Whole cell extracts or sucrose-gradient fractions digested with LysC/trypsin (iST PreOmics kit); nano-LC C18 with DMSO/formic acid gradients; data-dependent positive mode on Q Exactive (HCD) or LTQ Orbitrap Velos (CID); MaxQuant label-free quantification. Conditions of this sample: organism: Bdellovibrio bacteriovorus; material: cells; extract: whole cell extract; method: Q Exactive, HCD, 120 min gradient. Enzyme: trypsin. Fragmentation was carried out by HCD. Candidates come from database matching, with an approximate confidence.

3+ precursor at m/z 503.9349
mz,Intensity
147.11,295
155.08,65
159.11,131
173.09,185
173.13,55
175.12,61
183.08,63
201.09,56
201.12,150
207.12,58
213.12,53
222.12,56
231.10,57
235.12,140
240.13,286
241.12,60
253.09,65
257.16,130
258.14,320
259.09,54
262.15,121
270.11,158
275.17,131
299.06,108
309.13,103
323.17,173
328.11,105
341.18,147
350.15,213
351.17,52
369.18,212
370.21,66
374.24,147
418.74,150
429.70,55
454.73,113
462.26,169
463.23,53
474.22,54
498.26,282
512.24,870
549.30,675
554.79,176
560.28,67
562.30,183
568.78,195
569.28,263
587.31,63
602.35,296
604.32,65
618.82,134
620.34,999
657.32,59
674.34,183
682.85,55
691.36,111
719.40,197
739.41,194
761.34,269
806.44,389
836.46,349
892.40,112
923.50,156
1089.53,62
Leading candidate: KEESLSPHDIVQK (confidence 99%)
PTMs: none; Chemical formula: C65H108N18O23; Theoretical neutral mass: 1508.7835 Da; Error: -0.4 ppm; Matched intensity: 55%; Backbone bonds with an ion: 12 of 12; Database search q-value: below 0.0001; From protein: Uncharacterized protein (Bd0217, Q6MR80); Position in protein: 110-122; Protein's organism: Bdellovibrio bacteriovorus; Order taken from the database: none
Fragment matches: 147.11 y1; 275.17 y2; 374.24 y3; 602.35 y5; 739.41 y6; 370.21 y6++; 836.46 y7; 418.74 y7++; 923.50 y8; 562.30 y10++; 691.36 y12++; 258.14 b2; 474.22 b4; 587.31 b5; 674.34 b6; 454.73 b8++; 512.24 b9++; 568.78 b10++; 257.16 y2-H2O; 682.85 y12-NH3++; 240.13 b2-H2O; 241.12 b2-NH3; 369.18 b3-H2O; 657.32 b6-NH3; 560.28 b10-NH3++; 498.26 prec-NH3+++; 173.13 internal-SL-CO; 201.12 internal-SL; 207.12 internal-PH-CO; 231.10 internal-EE-CO; 235.12 internal-PH; 253.09 internal-HD; 259.09 internal-EE; 350.15 internal-PHD; 569.28 b10++ isotope